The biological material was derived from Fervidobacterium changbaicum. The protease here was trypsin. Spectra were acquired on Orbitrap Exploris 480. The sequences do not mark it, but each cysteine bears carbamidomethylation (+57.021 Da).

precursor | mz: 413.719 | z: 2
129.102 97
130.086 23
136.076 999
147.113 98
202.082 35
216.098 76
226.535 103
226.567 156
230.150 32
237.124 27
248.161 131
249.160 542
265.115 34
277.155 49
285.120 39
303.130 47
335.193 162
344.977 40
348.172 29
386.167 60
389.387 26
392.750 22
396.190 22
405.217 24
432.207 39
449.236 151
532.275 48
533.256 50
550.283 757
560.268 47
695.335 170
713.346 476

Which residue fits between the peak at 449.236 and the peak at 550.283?
gap=101.047; residue=threonine (T); residue mass=101.048

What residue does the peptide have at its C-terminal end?
Lysine, symbol K.

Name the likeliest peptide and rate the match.
LYTNSTK (99%)

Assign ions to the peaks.
129.102 (y1-18), 130.086 (y1-17), 136.076 (Y immonium), 147.113 (y1), 202.082 (int(NS)), 216.098 (int(TN)), 230.150 (y2-18), 248.161 (y2), 249.160 (a2), 277.155 (b2), 285.120 (int(TNS-18)), 303.130 (int(TNS)), 335.193 (y3), 348.172 (y6-18^2), 432.207 (y4-17), 449.236 (y4), 532.275 (y5-18), 533.256 (y5-17), 550.283 (y5), 695.335 (y6-18), 713.346 (y6)

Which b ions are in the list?
b2.

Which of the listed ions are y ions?
y1, y2, y3, y4, y5 and y6.

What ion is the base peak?
m/z 136.076 corresponds to Y immonium, i.e. the immonium ion of tyrosine.

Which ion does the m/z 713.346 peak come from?
Peak at m/z 713.346, assigned y6: the last 6 residues (YTNSTK), charge 1+.